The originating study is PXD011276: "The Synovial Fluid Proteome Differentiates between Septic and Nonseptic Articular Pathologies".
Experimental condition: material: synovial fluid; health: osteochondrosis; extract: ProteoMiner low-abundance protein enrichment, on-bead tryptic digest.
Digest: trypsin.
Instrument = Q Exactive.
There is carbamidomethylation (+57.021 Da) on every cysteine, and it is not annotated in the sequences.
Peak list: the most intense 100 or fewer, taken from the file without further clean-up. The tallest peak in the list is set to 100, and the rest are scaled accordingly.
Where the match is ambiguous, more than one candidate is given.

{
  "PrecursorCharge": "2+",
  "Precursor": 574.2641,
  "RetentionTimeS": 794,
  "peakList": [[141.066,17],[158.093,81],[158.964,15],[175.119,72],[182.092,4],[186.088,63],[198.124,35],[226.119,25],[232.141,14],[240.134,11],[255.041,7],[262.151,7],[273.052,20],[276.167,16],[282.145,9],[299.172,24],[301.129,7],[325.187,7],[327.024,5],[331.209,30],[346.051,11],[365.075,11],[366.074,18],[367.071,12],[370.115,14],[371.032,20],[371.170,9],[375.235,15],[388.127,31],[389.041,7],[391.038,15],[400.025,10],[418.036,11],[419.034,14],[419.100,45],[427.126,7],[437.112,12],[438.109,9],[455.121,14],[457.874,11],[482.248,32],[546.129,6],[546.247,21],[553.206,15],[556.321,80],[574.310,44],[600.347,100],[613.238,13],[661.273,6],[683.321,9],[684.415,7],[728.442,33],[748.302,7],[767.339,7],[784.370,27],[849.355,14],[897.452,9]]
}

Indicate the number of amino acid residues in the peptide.
Residues: 10.

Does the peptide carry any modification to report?
Yes, the peptide carries deamidation on N6 and oxidation on M8.

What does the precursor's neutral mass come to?
First m/z − 1.00728, then × 2: 1146.514 Da.

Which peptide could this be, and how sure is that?
NAITSN[Deamidated]HM[Oxidation]SR
Estimated probability: 90%
Close rivals: NAITSN[Deamidated]H[Oxidation]MSR 10%

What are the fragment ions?
158.093 is a2; 175.119 is y1; 186.088 is b2; 482.248 is y4-CH4SO; 299.172 is b3; 546.247 is y4; 849.355 is y7; 282.145 is b3-NH3; 262.151 is y2; 748.302 is y6; 661.273 is y5

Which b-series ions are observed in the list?
b2 and b3.

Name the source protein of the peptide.
Complement factor H (CFH, F6ZQ77), residues 1011 to 1020.

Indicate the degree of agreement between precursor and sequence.
Since the calculated m/z is 574.2617, the error works out to +4.2 ppm.